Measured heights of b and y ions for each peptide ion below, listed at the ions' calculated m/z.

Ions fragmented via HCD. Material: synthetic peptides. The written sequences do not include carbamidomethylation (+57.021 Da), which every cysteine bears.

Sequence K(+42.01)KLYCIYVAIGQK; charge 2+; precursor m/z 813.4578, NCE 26
* 147.113, 13 "y1+"
* 299.208, 95 "b2+"
* 332.193, 72 "y3+"
* 412.292, 68 "b3+"
* 445.277, 43 "y4+"
* 516.314, 55 "y5+"
* 575.355, 9 "b4+"
* 615.382, 13 "y6+"
* 728.405, 44 "y12++"
* 778.446, 31 "y7+"
* 891.530, 14 "y8+"
* 1051.560, 59 "y9+"
* 1110.602, 33 "b8+"
* 1181.639, 15 "b9+"
* 1214.624, 100 "y10+"
* 1294.723, 18 "b10+"
* 1327.708, 98 "y11+"

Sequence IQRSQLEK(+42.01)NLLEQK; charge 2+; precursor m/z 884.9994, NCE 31
* 147.113, 28 "y1+"
* 242.150, 8 "b2+"
* 275.171, 46 "y2+"
* 398.251, 18 "b3+"
* 404.214, 42 "y3+"
* 513.291, 21 "b8++"
* 517.298, 42 "y4+"
* 570.312, 70 "b9++"
* 613.342, 24 "b5+"
* 626.854, 82 "b10++"
* 630.382, 8 "y5+"
* 726.426, 29 "b6+"
* 744.425, 19 "y6+"
* 855.468, 55 "b7+"
* 914.531, 18 "y7+"
* 1025.574, 45 "b8+"
* 1139.617, 54 "b9+"
* 1156.657, 6 "y9+"
* 1252.701, 60 "b10+"
* 1365.785, 67 "b11+"
* 1494.828, 100 "b12+"
* 1622.886, 16 "b13+"

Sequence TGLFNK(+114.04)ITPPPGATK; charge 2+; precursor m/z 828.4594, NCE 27
* 147.113, 4 "y1+"
* 248.160, 4 "y2+"
* 272.160, 9 "b3+"
* 473.272, 10 "y5+"
* 533.272, 6 "b5+"
* 570.325, 19 "y6+"
* 619.349, 7 "y11++"
* 667.377, 100 "y7+"
* 692.883, 11 "y12++"
* 768.425, 42 "y8+"
* 775.410, 15 "b6+"
* 881.509, 26 "y9+"
* 888.494, 22 "b7+"
* 989.541, 34 "b8+"
* 1123.647, 6 "y10+"
* 1237.690, 10 "y11+"

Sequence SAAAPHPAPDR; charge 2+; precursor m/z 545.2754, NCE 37
* 159.076, 22 "b2+"
* 175.119, 19 "y1+"
* 230.114, 46 "b3+"
* 278.148, 3 "y5++"
* 301.151, 5 "b4+"
* 346.677, 12 "y6++"
* 387.199, 7 "y3+"
* 395.204, 9 "y7++"
* 398.203, 3 "b5+"
* 430.722, 2 "y8++"
* 458.236, 4 "y4+"
* 466.241, 3 "y9++"
* 501.759, 1 "y10++"
* 535.262, 4 "b6+"
* 555.289, 100 "y5+"
* 692.347, 11 "y6+"
* 789.400, 51 "y7+"
* 860.437, 6 "y8+"
* 915.432, 2 "b10+"
* 931.474, 6 "y9+"

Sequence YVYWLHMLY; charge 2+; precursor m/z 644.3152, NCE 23
* 182.081, 21 "y1+"
* 263.139, 50 "b2+"
* 295.165, 4 "y2+"
* 426.202, 10 "b3+"
* 431.716, 1 "b6++"
* 497.236, 8 "b7++"
* 513.249, 17 "y7++"
* 553.778, 14 "b8++"
* 562.784, 2 "y8++"
* 563.265, 10 "y4+"
* 612.282, 3 "b4+"
* 676.349, 10 "y5+"
* 725.366, 2 "b5+"
* 862.425, 22 "b6+"
* 993.465, 9 "b7+"
* 1025.491, 100 "y7+"
* 1106.549, 23 "b8+"
* 1124.560, 5 "y8+"

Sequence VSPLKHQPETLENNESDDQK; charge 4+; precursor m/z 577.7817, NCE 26
* 147.113, 4 "y1+"
* 187.108, 17 "b2+"
* 275.171, 14 "y2+"
* 296.632, 2 "y5++"
* 390.198, 10 "y3+"
* 395.732, 2 "b7++"
* 418.175, 2 "y7++"
* 453.914, 2 "b12+++"
* 475.197, 1 "y8++"
* 491.928, 1 "b13+++"
* 505.225, 27 "y4+"
* 508.780, 3 "b9++"
* 529.942, 5 "b14+++"
* 559.304, 14 "b10++"
* 572.957, 3 "b15+++"
* 592.257, 100 "y5+"
* 615.846, 24 "b11++"
* 680.367, 31 "b12++"
* 708.006, 2 "y18+++"
* 721.300, 21 "y6+"
* 737.388, 43 "b13++"
* 790.457, 5 "b7+"
* 794.410, 32 "b14++"
* 835.343, 6 "y7+"
* 858.931, 3 "b15++"
* 949.386, 2 "y8+"

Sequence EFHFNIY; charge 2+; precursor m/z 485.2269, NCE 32
* 182.081, 100 "y1+"
* 295.165, 4 "y2+"
* 394.690, 2 "b6++"
* 414.177, 45 "b3+"
* 561.246, 22 "b4+"
* 675.289, 67 "b5+"
* 788.373, 13 "b6+"

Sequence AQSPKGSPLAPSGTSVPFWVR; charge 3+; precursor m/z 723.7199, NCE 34
* 175.119, 19 "y1+"
* 200.103, 15 "b2+"
* 274.187, 4 "y2+"
* 287.135, 7 "b3+"
* 352.698, 5 "y5++"
* 377.198, 5 "b8++"
* 433.740, 3 "b9++"
* 460.267, 7 "y3+"
* 561.301, 2 "b12++"
* 607.335, 7 "y4+"
* 616.825, 11 "y11++"
* 656.336, 16 "b7+"
* 704.388, 100 "y5+"
* 803.456, 14 "y6+"
* 866.473, 16 "b9+"
* 890.488, 25 "y7+"
* 937.510, 40 "b10+"
* 985.528, 2 "y19++"
* 991.536, 11 "y8+"
* 1048.557, 24 "y9+"
* 1049.558, 14 "y20++"
* 1135.589, 31 "y10+"
* 1232.642, 25 "y11+"
* 1303.679, 2 "y12+"
* 1366.696, 2 "b15+"

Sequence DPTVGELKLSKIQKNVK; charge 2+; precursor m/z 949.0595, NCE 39
* 147.113, 23 "y1+"
* 213.087, 37 "b2+"
* 246.181, 18 "y2+"
* 314.135, 100 "b3+"
* 360.224, 37 "y3+"
* 470.225, 22 "b5+"
* 488.319, 31 "y4+"
* 599.267, 22 "b6+"
* 616.378, 23 "y5+"
* 712.351, 15 "b7+"
* 729.462, 20 "y6+"
* 857.557, 11 "y7+"
* 944.589, 18 "y8+"
* 1057.673, 17 "y9+"
* 1185.768, 12 "y10+"
* 1484.916, 18 "y13+"

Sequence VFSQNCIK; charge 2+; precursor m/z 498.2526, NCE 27
* 147.113, 4 "y1+"
* 247.144, 22 "b2+"
* 260.197, 1 "y2+"
* 334.176, 2 "b3+"
* 375.184, 3 "y6++"
* 420.228, 3 "y3+"
* 448.718, 11 "y7++"
* 534.270, 9 "y4+"
* 662.329, 8 "y5+"
* 749.361, 100 "y6+"
* 896.429, 20 "y7+"

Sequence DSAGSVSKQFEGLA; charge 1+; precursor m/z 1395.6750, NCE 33
* 203.066, 3 "b2+"
* 260.160, 2 "y3+"
* 274.103, 5 "b3+"
* 331.125, 18 "b4+"
* 418.157, 39 "b5+"
* 517.225, 25 "b6+"
* 536.271, 3 "y5+"
* 604.257, 24 "b7+"
* 664.330, 5 "y6+"
* 732.352, 14 "b8+"
* 792.425, 38 "y7+"
* 860.411, 100 "b9+"
* 879.457, 45 "y8+"
* 978.525, 5 "y9+"
* 1007.479, 35 "b10+"
* 1065.557, 2 "y10+"
* 1122.579, 8 "y11+"
* 1136.522, 25 "b11+"
* 1193.543, 11 "b12+"
* 1280.648, 7 "y13+"
* 1306.627, 15 "b13+"

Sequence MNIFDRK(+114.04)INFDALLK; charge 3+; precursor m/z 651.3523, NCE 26
* 147.113, 5 "y1+"
* 246.091, 57 "b2+"
* 260.197, 4 "y2+"
* 359.175, 16 "b3+"
* 373.281, 1 "y3+"
* 444.318, 5 "y4+"
* 506.243, 1 "b4+"
* 510.258, 5 "b7++"
* 559.345, 3 "y5+"
* 566.800, 13 "b8++"
* 621.270, 1 "b5+"
* 623.822, 5 "b9++"
* 666.393, 8 "y10++"
* 697.356, 1 "b10++"
* 706.413, 9 "y6+"
* 723.907, 23 "y11++"
* 754.869, 2 "b11++"
* 777.371, 1 "b6+"
* 790.388, 2 "b12++"
* 797.441, 100 "y12++"
* 820.456, 27 "y7+"
* 846.930, 3 "b13++"
* 853.983, 77 "y13++"
* 903.472, 3 "b14++"
* 911.005, 52 "y14++"
* 933.540, 3 "y8+"
* 1019.509, 1 "b7+"
* 1132.593, 1 "b8+"

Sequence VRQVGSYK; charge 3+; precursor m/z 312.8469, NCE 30
* 147.113, 83 "y1+"
* 192.621, 11 "b3++"
* 199.108, 5 "y3++"
* 256.177, 83 "b2+"
* 310.176, 57 "y2+"
* 384.235, 100 "b3+"
* 397.208, 28 "y3+"
* 419.233, 19 "y7++"
* 454.230, 74 "y4+"
* 483.304, 2 "b4+"
* 540.325, 4 "b5+"

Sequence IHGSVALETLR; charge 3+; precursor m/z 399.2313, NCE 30
* 175.119, 34 "y1+"
* 251.150, 21 "b2+"
* 288.203, 12 "y2+"
* 308.172, 6 "b3+"
* 316.192, 2 "y5++"
* 389.251, 65 "y3+"
* 395.204, 13 "b4+"
* 494.272, 30 "b5+"
* 518.293, 100 "y4+"
* 565.309, 69 "b6+"
* 631.377, 34 "y5+"
* 678.393, 9 "b7+"
* 702.414, 5 "y6+"